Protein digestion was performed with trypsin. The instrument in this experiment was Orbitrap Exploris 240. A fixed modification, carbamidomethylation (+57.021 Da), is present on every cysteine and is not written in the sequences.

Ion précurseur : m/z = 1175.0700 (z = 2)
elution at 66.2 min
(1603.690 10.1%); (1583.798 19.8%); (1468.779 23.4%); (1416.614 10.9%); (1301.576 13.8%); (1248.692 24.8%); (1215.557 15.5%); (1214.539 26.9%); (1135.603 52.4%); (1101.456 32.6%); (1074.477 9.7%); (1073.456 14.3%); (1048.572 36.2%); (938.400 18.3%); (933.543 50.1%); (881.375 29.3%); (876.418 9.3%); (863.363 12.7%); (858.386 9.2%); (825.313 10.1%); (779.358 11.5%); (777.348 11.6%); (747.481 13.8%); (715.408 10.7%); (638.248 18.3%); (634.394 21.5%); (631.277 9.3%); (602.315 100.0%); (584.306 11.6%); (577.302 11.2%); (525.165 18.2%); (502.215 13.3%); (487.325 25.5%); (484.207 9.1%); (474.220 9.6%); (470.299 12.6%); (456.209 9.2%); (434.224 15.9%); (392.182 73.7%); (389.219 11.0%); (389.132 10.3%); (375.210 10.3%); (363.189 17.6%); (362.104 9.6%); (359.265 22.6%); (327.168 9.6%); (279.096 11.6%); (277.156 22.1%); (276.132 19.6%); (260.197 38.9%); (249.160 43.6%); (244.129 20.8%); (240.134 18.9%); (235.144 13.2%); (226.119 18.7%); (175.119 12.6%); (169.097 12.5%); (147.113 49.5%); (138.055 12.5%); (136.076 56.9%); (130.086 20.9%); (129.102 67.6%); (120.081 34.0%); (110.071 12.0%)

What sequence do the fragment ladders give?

Charge 2+ and m/z 1175.0700 put the neutral mass of the precursor at 2348.125 Da.

From a start of water plus a proton (19.018), the y ions read from the C-terminal end:
y1 147.113: +128.095 = K
y2 260.197: +113.084 = L/I
y3 359.265: +99.068 = V
y4 487.325: +128.060 = Q
y5 634.394: +147.069 = F
y6 747.481: +113.087 = L/I
y(n) 933.543: +186.062 = possibly W, or A + D, or E + G (order not shown)
y(n) 1048.572: +115.029 = tentatively D
y(n) 1135.603: +87.031 = S
y(n) 1248.692: +113.089 = L/I
y(n) 1468.779: +220.087 = possibly G + Y (order not shown)
y(n) 1583.798: +115.019 = D
Last y ion to whole peptide (MH+): 765.33 = a stretch that the mass alone does not identify

b fragments, read from the N-terminus, starting with one proton (1.007):
b2 277.156: +276.149 = possibly L/I + Y (order not shown)
b3 392.182: +115.026 = D
b5 638.248: +246.066 = possibly D + M (order not shown)
b7 881.375: +243.127 = possibly D + K, or R + S (order not shown)
b8 938.400: +57.025 = G
b9 1101.456: +163.056 = Y
b10 1214.539: +113.083 = L/I
b11 1301.576: +87.037 = S
b12 1416.614: +115.038 = tentatively D

b 638.248 plus y 1583.798 differs from the neutral mass plus two protons by 128.09 = K

Together the steps give <gap 276.149>D<gap 246.066>KDGYLS<gap 115.038><gap 186.062>LFQVLK, with each open stretch written as its mass. Mass does not tell L from I, so L stands for either.

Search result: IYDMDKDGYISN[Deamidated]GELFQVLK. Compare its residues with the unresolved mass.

276.149: IY, 276.147 by calculation
246.066: MD, 246.067 by calculation
115.038: N[Deamidated], 115.027 by calculation
186.062: GE, 186.064 by calculation
Total: 2348.125 Da calculated, 2348.125 Da from the precursor.

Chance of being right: 99%
Annotation:
y1	147.11
y2	260.20
y3	359.27
y4	487.33
y5	634.39
y6	747.48
y8	933.54
y9	1048.57
y10	1135.60
y11	1248.69
y13	1468.78
y14	1583.80
b2	277.16
b3	392.18
b5	638.25
b7	881.38
b8	938.40
b9	1101.46
b10	1214.54
b11	1301.58
b12	1416.61
b15 2+	858.39
y1-H2O	129.10
y1-NH3	130.09
y4-NH3	470.30
b7-H2O	863.36
a2	249.16
int. DK	244.13
int. YD	279.10
int. DMD	362.10
int. SN[Deamidated]GE	389.13
int. LFQ	389.22
int. YDMD	525.17
imm. F	120.08
imm. Y	136.08